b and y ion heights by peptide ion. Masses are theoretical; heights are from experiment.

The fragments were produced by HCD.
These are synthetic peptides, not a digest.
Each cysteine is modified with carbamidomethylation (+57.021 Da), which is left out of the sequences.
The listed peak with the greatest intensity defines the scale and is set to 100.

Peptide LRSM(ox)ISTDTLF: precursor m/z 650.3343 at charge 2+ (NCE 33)
166.086	66	y1
270.192	6	b2
279.170	32	y2
309.176	3	b5^2+
352.692	14	b6^2+
357.224	1	b3
380.218	3	y3
403.215	3	b7^2+
460.729	11	b8^2+
504.260	14	b4
511.253	56	b9^2+
567.795	2	b10^2+
617.344	44	b5
704.376	33	b6
805.424	19	b7
920.451	59	b8
1021.498	100	b9
1134.582	20	b10

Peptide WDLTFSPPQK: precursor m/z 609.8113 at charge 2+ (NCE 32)
147.113	5	y1
275.171	2	y2
302.114	48	b2
372.224	14	y3
415.198	6	b3
469.277	100	y4
516.245	2	b4
556.309	32	y5
703.377	29	y6
804.425	42	y7
917.509	29	y8
1032.536	23	y9

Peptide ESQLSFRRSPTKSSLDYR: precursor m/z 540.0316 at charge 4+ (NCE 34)
175.119	17	y1
217.082	6	b2
283.650	1	y4^2+
338.182	100	y2
453.209	28	y3
473.256	1	b12^3+
489.267	2	y12^3+
531.278	13	b14^3+
566.293	15	y4
567.301	8	y14^3+
604.995	6	y15^3+
607.315	3	b16^3+
647.682	11	y16^3+
653.325	17	y5
655.347	2	y11^2+
676.692	15	y17^3+
709.381	14	b12^2+
740.357	12	y6
752.897	2	b13^2+
868.452	1	y7

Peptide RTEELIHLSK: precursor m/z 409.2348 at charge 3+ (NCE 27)
147.113	41	y1
234.145	20	y2
242.648	56	y4^2+
258.156	8	b2
299.190	16	y5^2+
347.229	36	y3
355.732	8	y6^2+
387.199	21	b3
440.238	63	b7^2+
484.288	70	y4
496.780	17	b8^2+
516.241	100	b4
540.296	28	b9^2+
597.372	29	y5
629.325	98	b5
710.456	7	y6
742.409	61	b6
879.468	4	b7

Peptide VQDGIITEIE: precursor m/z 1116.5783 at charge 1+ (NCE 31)
148.060	7	y1
228.134	71	b2
261.145	23	y2
343.161	38	b3
390.187	6	y3
400.183	70	b4
491.235	11	y4
513.267	100	b5
604.319	7	y5
626.351	24	b6
727.398	11	b7
856.441	25	b8
969.525	5	b9

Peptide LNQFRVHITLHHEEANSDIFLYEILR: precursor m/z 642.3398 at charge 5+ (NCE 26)
175.119	13	y1
228.134	3	b2
288.203	5	y2
330.185	3	b5^2+
347.200	8	y5^2+
401.287	18	y3
403.742	5	y6^2+
477.276	3	y7^2+
504.791	2	b8^2+
530.330	37	y4
555.314	2	b9^2+
609.320	7	b15^3+
634.848	2	y10^2+
647.334	10	b16^3+
676.345	5	b17^3+
680.386	3	b11^2+
693.393	87	y5
714.687	100	b18^3+
752.382	13	b19^3+
758.431	7	b6
801.405	5	b20^3+
806.477	32	y6
813.437	3	b13^2+
850.443	5	y21^3+
856.430	3	y14^2+
877.958	3	b14^2+
913.476	3	b15^2+
953.545	10	y7
970.498	3	b16^2+
1071.527	38	b18^2+
1128.069	15	b19^2+
1201.604	3	b20^2+

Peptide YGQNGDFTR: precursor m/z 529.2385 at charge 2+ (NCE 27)
175.119	11	y1
221.092	25	b2
276.167	13	y2
349.151	24	b3
419.196	28	y7^2+
423.235	30	y3
447.707	8	y8^2+
463.194	8	b4
538.262	15	y4
595.283	61	y5
635.242	2	b6
709.326	100	y6
837.385	21	y7
894.406	69	y8

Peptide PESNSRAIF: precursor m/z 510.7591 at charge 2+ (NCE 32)
166.086	23	y1
227.103	31	b2
279.170	1	y2
314.135	8	b3
336.159	4	b6^2+
371.678	14	b7^2+
428.220	9	b8^2+
593.341	6	y5
671.311	3	b6
707.383	9	y6
742.348	8	b7
794.416	100	y7
855.432	4	b8
923.458	71	y8